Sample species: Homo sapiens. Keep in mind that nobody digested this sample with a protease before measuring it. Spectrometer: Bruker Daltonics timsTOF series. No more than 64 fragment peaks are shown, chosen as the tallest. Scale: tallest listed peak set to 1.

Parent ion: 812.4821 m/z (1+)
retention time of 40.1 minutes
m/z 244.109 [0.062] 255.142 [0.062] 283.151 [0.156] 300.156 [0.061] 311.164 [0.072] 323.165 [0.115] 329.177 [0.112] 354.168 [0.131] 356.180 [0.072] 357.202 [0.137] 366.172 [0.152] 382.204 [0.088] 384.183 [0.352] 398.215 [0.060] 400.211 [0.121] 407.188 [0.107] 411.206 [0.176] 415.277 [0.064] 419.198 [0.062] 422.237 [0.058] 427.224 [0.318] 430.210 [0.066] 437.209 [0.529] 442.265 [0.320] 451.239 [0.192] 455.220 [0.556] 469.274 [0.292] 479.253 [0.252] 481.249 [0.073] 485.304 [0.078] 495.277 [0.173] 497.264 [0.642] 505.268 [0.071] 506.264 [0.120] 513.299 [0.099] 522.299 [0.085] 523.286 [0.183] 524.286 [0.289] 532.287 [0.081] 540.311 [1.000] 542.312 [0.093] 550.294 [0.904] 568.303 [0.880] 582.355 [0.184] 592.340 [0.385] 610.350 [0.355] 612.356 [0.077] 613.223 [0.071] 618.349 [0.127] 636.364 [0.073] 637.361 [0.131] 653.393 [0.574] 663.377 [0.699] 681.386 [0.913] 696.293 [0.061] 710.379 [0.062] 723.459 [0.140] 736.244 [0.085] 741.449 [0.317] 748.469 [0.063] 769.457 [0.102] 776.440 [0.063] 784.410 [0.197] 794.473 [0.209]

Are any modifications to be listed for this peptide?
No modification to report.

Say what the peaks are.
329.177,GGTL internal
384.183,PAGGT internal
427.224,a6
437.209,b6-H2O
455.220,b6
497.264,PAGGTL internal
540.311,a7
550.294,b7-H2O
568.303,b7
653.393,a8
663.377,b8-H2O
681.386,b8
741.449,y8
794.473,parent-H2O

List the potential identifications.
APAGGTLLL, 99%

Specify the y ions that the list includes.
y8.

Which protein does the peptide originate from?
Transmembrane protein 256 (TMEM256, Q8N2U0), residues 97 to 105.

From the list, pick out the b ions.
b6, b7 and b8.